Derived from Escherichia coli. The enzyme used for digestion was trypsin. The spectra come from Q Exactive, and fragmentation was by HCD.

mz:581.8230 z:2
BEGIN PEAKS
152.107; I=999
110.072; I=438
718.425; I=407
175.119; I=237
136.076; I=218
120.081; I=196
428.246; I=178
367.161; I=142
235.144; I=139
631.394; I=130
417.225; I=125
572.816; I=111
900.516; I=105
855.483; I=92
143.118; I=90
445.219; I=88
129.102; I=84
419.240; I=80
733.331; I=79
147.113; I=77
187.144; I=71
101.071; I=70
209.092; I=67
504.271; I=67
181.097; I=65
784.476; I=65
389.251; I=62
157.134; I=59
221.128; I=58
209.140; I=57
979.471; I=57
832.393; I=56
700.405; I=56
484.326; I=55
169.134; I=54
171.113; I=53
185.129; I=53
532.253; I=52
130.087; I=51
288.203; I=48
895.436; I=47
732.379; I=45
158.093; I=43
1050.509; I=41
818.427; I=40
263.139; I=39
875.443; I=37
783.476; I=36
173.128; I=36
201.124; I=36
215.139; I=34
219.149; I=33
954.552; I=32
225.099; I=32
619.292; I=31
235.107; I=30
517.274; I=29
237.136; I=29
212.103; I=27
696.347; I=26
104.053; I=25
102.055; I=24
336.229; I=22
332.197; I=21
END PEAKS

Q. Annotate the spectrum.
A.
| m/z | ion |
|---|---|
| 175.119 | y1+ +R |
| 288.203 | y2+ +L |
| 484.326 | y3+ +K[Crotonyl] |
| 631.394 | y4+ +F |
| 718.425 | y5+ +S |
| 855.483 | y6+ +H |
| 428.246 | y6++ |
| 954.552 | y7+ +V |
| 209.092 | b2+ +[Gln->pyro-Glu]-QP |
| 445.219 | b4+ +VH |
| 532.253 | b5+ +S |
| 875.443 | b7+ +FK[Crotonyl] |
| 158.093 | y1-NH3+ |
| 419.240 | y6-H2O++ |
| 181.097 | a2+ |
| 417.225 | a4+ |
| 572.816 | parent-H2O++ |
| 209.140 | int. VH-CO |
| 225.099 | int. HS |
| 235.107 | int. SF |
| 237.136 | int. VH |
| 101.071 | imm(Q) |
| 110.072 | imm(H) |
| 120.081 | imm(F) |

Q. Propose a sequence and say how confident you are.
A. [Gln->pyro-Glu]-QPVHSFK[Crotonyl]LR
Estimated confidence: confident

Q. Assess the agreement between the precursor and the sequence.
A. Theory gives m/z 581.8220; the error is then +1.7 ppm.